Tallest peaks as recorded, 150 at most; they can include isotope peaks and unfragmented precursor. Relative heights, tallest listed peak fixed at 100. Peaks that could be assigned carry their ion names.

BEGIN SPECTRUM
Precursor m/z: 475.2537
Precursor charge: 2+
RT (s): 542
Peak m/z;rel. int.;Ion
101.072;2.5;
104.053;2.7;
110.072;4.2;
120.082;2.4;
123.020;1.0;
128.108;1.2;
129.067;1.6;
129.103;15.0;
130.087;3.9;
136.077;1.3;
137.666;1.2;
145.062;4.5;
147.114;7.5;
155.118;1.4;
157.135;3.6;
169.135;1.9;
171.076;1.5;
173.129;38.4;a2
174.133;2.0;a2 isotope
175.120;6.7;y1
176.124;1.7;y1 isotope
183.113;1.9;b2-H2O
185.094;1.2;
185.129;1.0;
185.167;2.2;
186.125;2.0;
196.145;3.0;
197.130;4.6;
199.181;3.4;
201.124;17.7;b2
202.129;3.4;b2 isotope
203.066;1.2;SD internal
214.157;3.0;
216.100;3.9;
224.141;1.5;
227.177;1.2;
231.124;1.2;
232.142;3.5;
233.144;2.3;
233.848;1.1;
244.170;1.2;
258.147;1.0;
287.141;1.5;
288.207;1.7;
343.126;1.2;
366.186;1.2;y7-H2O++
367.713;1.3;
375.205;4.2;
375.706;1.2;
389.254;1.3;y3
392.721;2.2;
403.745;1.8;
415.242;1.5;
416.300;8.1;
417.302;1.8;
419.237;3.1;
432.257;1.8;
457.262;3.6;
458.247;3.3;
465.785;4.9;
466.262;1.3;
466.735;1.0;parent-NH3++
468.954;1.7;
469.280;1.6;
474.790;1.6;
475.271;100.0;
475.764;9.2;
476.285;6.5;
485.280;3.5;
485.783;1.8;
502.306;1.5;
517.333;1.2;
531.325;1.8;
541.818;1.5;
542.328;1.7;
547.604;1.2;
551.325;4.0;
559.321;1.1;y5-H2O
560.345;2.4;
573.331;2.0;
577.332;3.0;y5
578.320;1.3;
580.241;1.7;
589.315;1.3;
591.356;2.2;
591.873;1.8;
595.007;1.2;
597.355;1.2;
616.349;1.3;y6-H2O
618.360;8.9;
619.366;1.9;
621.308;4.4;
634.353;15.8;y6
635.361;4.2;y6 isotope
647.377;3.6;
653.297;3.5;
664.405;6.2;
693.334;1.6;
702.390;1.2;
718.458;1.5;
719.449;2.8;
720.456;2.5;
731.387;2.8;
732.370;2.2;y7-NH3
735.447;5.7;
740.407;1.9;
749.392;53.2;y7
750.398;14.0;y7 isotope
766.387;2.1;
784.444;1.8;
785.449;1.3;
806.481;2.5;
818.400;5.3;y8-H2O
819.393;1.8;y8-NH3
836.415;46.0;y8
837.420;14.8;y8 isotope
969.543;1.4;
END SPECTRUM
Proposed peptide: ISDGTSLTR [99%]
Mods: none; Mass error: +5.5 ppm; Cleavages seen: 6 of 8; Protein: Type III restriction enzyme, res subunit (DEACI_1511, A0A8S0W2P7); Organism: Acididesulfobacillus acetoxydans; Order taken from the database: T5-S6, L7-T8

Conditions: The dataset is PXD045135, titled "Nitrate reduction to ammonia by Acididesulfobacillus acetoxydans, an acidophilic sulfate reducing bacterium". The sample originates from Acididesulfobacillus acetoxydans. The peptides result from digestion with trypsin. Tandem mass spectra were obtained on Orbitrap Exploris 480 by means of HCD fragmentation.